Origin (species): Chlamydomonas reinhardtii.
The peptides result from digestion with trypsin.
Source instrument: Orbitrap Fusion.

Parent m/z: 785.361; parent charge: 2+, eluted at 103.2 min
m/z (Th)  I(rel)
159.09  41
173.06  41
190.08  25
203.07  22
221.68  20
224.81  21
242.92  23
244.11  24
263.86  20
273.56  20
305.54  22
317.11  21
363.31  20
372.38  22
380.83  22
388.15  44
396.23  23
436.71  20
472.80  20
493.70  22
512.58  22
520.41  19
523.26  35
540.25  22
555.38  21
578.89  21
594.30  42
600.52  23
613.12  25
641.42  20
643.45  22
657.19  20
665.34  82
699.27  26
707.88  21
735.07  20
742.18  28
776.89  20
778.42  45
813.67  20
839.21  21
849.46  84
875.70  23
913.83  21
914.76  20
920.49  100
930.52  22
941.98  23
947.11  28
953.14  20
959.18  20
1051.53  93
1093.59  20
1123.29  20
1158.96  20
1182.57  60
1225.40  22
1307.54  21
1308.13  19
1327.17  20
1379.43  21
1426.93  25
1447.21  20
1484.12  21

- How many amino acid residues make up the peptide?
  16 amino acid residues.

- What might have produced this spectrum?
    SDNAMMAALAAAGYGR: 99%

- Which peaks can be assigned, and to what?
  b2 203.07
b3 317.11
b4 388.15
y5 523.26
y6 594.30
y7 665.34
y8 778.42
y9 849.46
y10 920.49
y11 1051.53
y12 1182.57

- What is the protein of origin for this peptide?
  5-methyltetrahydropteroyltriglutamate--homocysteine S-methyltransferase (CHLRE_03g180750v5, A8JH37), residues 688 to 703.

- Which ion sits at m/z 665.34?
  What appears at m/z 665.34 is y7, namely the last 7 residues (AAAGYGR), charge 1+.